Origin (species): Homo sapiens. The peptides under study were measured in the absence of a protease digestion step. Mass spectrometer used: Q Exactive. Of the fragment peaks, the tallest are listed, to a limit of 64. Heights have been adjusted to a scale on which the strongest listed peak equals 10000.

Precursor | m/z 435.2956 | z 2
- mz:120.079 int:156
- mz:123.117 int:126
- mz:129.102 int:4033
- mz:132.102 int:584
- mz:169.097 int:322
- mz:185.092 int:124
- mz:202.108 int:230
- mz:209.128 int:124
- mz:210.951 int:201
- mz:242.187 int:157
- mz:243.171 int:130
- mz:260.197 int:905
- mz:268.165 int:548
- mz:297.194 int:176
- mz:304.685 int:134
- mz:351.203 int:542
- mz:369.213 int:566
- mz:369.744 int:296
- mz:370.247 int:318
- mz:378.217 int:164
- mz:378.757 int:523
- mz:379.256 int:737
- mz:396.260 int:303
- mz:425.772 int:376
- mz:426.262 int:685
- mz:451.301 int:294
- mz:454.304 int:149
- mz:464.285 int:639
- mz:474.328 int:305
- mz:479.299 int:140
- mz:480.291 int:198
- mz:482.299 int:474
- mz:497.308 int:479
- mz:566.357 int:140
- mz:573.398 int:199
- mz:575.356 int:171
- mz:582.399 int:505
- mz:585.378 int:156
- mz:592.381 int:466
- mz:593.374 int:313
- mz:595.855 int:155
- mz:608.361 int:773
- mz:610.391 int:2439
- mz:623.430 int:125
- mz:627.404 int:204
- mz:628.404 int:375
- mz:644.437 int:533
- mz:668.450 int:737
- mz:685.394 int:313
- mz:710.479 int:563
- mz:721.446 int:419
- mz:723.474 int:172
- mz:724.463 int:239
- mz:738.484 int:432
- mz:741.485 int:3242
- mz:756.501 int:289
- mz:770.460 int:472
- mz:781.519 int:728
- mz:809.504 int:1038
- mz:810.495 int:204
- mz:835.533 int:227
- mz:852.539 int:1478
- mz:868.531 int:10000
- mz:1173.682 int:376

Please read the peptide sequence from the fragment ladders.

Precursor m/z = 435.2956, charge = 2+, neutral mass = 868.577 Da.

The y ions, taken from the C-terminus, build up from water plus a proton (19.018):
y1 132.102: +113.084 = L/I
y2 260.197: +128.095 = K
y4 474.328: +214.131 = possibly L/I + T (order not shown)
y5 573.398: +99.070 = V
y6 644.437: +71.039 = A
y7 741.485: +97.048 = P
The last y ion falls 128.10 short of MH+, which corresponds to K

From the N-terminus, the b series, with one proton (1.007) as its origin:
b ion 297.194: +296.187 = residues left unassigned
b ion 396.260: +99.066 = V
b ion 497.308: +101.048 = T
b ion 610.391: +113.083 = L/I
b ion 738.484: +128.093 = K
The last b ion falls 113.09 short of MH+ minus water, which corresponds to L/I

Peptide: KPAVTIKL | calculated mass: 868.575 Da. The steps do not tell L from I, so the letters chosen there are not shown by the ladders.

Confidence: very high, 99%
Annotated peaks:
132.102: y1
260.197: y2
474.328: y4
573.398: y5
644.437: y6
741.485: y7
297.194: b3
396.260: b4
497.308: b5
610.391: b6
738.484: b7
369.744: b7++
242.187: y2-H2O
243.171: y2-NH3
627.404: y6-NH3
723.474: y7-H2O
724.463: y7-NH3
209.128: b2-NH3
479.299: b5-H2O
592.381: b6-H2O
582.399: a6
268.165: internal PAV
369.213: internal PAVT
482.299: internal PAVTI